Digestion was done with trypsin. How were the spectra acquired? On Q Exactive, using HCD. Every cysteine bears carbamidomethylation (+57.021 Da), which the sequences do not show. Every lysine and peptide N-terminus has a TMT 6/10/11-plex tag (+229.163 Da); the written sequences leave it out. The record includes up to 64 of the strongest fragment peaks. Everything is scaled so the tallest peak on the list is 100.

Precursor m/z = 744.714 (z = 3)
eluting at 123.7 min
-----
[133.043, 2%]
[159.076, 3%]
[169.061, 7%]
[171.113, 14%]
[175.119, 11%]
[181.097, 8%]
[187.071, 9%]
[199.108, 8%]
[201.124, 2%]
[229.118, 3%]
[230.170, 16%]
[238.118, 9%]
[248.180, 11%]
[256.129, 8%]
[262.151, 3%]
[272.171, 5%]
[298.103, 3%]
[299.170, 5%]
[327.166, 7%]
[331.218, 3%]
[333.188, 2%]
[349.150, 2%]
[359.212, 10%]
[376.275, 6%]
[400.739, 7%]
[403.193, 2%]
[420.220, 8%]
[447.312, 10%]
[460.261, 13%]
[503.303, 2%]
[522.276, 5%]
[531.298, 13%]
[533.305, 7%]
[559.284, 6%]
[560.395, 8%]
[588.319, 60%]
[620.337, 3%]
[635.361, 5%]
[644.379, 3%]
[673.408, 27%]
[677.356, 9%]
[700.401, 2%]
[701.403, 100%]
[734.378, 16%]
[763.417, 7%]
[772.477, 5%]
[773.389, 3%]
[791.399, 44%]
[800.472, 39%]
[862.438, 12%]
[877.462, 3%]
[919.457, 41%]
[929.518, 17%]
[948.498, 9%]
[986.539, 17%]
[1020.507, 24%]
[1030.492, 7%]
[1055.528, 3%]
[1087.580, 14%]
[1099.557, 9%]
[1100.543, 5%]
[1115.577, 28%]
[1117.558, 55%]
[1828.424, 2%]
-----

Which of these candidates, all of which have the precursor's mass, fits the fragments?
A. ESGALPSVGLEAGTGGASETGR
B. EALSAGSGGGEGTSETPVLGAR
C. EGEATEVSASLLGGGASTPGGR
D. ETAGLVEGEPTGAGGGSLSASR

ETAGLVEGEPTGAGGGSLSASR, labeled D. The b and y ions that match come to 4 for A, 5 for B, 2 for C and 23 for D.

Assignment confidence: 0.99
Ion assignments:
175.119 y1+
262.151 y2+
333.188 y3+
420.220 y4+
533.305 y5+
620.337 y6+
677.356 y7+
734.378 y8+
791.399 y9+
862.438 y10+
919.457 y11+
1020.507 y12+
1117.558 y13+
559.284 y13++
359.212 b1+
460.261 b2+
531.298 b3+
588.319 b4+
701.403 b5+
800.472 b6+
929.518 b7+
986.539 b8+
1115.577 b9+
403.193 y4-NH3+
773.389 y9-H2O+
1099.557 y13-H2O+
1100.543 y13-NH3+
331.218 a1+
503.303 a3+
673.408 a5+
772.477 a6+
1087.580 a9+
159.076 int. TG
169.061 int. EG-H2O
171.113 int. GL
181.097 int. PT-H2O
187.071 int. EG
199.108 int. PT
201.124 int. SL
229.118 int. VE
238.118 int. PTG-H2O
256.129 int. PTG
327.166 int. PTGA
230.170 whole tag